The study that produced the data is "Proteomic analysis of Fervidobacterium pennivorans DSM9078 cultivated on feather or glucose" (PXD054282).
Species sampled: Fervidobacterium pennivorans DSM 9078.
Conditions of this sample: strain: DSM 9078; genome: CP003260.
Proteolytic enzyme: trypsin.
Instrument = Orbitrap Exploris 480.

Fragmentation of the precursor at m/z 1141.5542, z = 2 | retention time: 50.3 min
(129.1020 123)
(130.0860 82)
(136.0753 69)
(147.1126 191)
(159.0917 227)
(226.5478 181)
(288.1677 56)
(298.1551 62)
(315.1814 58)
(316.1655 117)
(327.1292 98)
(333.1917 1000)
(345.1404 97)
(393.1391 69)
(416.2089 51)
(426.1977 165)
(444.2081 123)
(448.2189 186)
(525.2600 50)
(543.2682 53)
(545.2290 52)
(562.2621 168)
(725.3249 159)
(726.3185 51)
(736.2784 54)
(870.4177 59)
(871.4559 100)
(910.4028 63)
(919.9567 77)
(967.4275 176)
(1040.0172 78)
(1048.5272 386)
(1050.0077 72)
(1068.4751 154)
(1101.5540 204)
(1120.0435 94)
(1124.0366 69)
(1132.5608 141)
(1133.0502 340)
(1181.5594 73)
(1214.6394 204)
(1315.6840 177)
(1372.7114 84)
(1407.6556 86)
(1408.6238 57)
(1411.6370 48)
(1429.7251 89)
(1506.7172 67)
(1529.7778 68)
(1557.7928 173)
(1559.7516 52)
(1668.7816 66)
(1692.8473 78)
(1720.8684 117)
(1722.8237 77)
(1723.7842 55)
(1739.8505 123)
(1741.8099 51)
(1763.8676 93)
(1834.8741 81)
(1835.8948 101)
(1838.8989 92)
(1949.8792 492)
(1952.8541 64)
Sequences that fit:
1. ADGTVVATRTELTGGQYNDWK (confidence 99%)
PTMs: none | Molecular formula: C98H152N28O35 | Matched intensity: 77% | Species: Fervidobacterium pennivorans | Precursor neutral mass: 2281.094 Da | Stretches of unproven order: A1-D2, G3-T4, T8-R9, T10-E11
Matched peaks: 147.1126 [y1 +K]; 333.1917 [y2 +W]; 448.2189 [y3 +D]; 562.2621 [y4 +N]; 725.3249 [y5 +Y]; 910.4028 [y7 +GQ]; 967.4275 [y8 +G]; 1068.4751 [y9 +T]; 1181.5594 [y10 +L]; 1411.6370 [y12 +TE]; 1668.7816 [y14 +TR]; 1739.8505 [y15 +A]; 870.4177 [y15(2+)]; 1838.8989 [y16 +V]; 919.9567 [y16(2+)]; 1048.5272 [y19(2+) +GTV]; 345.1404 [b4]; 444.2081 [b5 +V]; 871.4559 [b9]; 1101.5540 [b11 +TE]; 1214.6394 [b12 +L]; 1315.6840 [b13 +T]; 1372.7114 [b14 +G]; 1429.7251 [b15 +G]; 1557.7928 [b16 +Q]; 1720.8684 [b17 +Y]; 1834.8741 [b18 +N]; 129.1020 [y1-18]; 130.0860 [y1-17]; 315.1814 [y2-18]; 316.1655 [y2-17]; 545.2290 [y4-17]; 1722.8237 [y15-17]; 1040.0172 [y19-17(2+)]; 327.1292 [b4-18]; 426.1977 [b5-18]; 525.2600 [b6-18]; 1692.8473 [a17]; 1132.5608 [precursor-18(2+)]; 1133.0502 [precursor-17(2+)]; 393.1391 [int(YND)]; 136.0753 [imm(Y)]; 159.0917 [imm(W)]